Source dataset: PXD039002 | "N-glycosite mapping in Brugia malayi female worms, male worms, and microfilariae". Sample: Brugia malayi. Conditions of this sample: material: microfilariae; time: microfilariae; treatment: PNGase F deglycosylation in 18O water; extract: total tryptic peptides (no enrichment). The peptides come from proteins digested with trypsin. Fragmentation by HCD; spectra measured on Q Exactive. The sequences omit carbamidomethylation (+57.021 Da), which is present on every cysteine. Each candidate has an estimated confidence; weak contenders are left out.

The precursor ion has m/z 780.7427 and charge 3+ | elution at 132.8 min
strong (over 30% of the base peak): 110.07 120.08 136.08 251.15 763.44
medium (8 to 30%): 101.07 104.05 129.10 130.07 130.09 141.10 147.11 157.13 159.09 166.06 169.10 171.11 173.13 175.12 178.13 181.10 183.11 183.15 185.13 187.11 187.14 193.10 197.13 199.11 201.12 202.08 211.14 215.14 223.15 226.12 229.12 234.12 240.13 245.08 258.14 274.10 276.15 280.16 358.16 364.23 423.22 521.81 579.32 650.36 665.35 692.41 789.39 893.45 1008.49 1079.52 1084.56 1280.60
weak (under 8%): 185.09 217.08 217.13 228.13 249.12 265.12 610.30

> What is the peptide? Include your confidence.
LHITNLAPTVNSADLDELFEK (99%)

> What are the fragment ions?
F immonium = 120.08; b(2) = 251.15; b(7) = 763.44; H immonium = 110.07; b(6) = 692.41; y(1) = 147.11; y(1)-H2O = 129.10; int. PT-H2O = 181.10; y(1)-NH3 = 130.09; int. TV = 201.12; b(5) = 579.32; b(3) = 364.23; int. PT = 199.11; int. PT-CO = 171.11; int. TV-CO = 173.13; y(3) = 423.22; y(8) = 1008.49; int. TV-H2O = 183.11; int. IT-H2O = 197.13; a(2) = 223.15; int. LA-CO = 157.13; int. DE = 245.08; y(2)-H2O = 258.14; y(11) = 1280.60; int. DL = 229.12; int. IT = 215.14; y(9) = 1079.52; y(14)²⁺ = 789.39; int. AP = 169.10; int. LA = 185.13; int. AP-CO = 141.10; int. LDE = 358.16; b(10)-H2O²⁺ = 521.81; int. IT-CO = 187.14; y(2) = 276.15; y(5) = 665.35; y(7) = 893.45; int. NS = 202.08; int. SAD = 274.10; int. DE-CO = 217.08; int. NL = 228.13

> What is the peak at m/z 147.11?
The ion observed at m/z 147.11 is y(1). It represents the last residue (K), charge 1+.

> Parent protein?
Bm5116 (Bm1_29220, A0A0K0JHL4), residues 99 to 119.